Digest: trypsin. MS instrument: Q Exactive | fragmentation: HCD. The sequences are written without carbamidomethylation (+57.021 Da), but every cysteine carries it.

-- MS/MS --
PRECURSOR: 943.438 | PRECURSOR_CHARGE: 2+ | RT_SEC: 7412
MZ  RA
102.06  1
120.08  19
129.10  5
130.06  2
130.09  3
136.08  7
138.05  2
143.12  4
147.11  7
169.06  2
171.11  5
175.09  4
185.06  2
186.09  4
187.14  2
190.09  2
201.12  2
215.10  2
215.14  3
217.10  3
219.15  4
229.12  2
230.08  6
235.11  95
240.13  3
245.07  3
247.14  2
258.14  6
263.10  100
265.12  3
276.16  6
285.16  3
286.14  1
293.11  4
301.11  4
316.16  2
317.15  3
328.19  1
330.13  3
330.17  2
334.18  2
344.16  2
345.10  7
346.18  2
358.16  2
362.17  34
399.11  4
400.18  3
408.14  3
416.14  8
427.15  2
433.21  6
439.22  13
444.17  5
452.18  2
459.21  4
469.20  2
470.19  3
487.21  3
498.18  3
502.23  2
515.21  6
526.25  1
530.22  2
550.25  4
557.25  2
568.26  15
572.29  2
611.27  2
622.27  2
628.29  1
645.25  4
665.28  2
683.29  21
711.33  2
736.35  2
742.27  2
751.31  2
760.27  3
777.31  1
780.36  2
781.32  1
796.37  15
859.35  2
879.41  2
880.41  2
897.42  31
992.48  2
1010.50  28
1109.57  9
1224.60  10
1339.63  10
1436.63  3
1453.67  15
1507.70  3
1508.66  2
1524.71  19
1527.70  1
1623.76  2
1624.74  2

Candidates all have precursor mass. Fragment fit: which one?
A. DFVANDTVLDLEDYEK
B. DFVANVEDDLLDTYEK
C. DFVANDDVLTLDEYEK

The peptide is DFVANDDVLTLDEYEK (C).

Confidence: 0.99
Annotation: 263.10 [b2+], 235.11 [a2+], 362.17 [b3+], 897.42 [y7+], 1010.50 [y8+], 683.29 [y5+], 120.08 [F immonium], 1524.71 [y13+], 1453.67 [y12+], 796.37 [y6+], 568.26 [y4+], 439.22 [y3+], 1339.63 [y11+], 1224.60 [y10+], 1109.57 [y9+], 416.14 [int(ANDD)], 147.11 [y1+], 345.10 [int(NDD)], 136.08 [Y immonium], 230.08 [int(ND)], 258.14 [y2-H2O+], 276.16 [y2+], 433.21 [b4+], 444.17 [int(NDDV)], 129.10 [y1-H2O+], 171.11 [int(VA)], 550.25 [y4-H2O+], 143.12 [int(VA-CO)], 186.09 [int(AN)], 459.21 [int(TLDE)], 293.11 [int(EY)], 219.15 [int(FV-CO)], 645.25 [b6-NH3+], 301.11 [int(AND)], 330.13 [int(DDV)], 408.14 [int(DEY)], 1436.63 [y12-NH3+], 130.09 [y1-NH3+], 285.16 [int(VAN)], 760.27 [b7-NH3+], 400.18 [int(VAND)], 245.07 [int(DE)], 215.14 [int(LT)], 265.12 [int(EY-CO)], 247.14 [int(FV)], 330.17 [int(TLD)], 344.16 [b3-H2O+], 1623.76 [y14+], 334.18 [a3+], 215.10 [int(DV)], 187.14 [int(LT-CO)], 530.22 [b5-NH3+], 358.16 [int(LDE)], 201.12 [int(LD-CO)], 229.12 [int(LD)], 859.35 [b8-NH3+], 665.28 [y5-H2O+], 879.41 [y7-H2O+], 777.31 [b7+], 328.19 [int(DVL)], 102.06 [E immonium]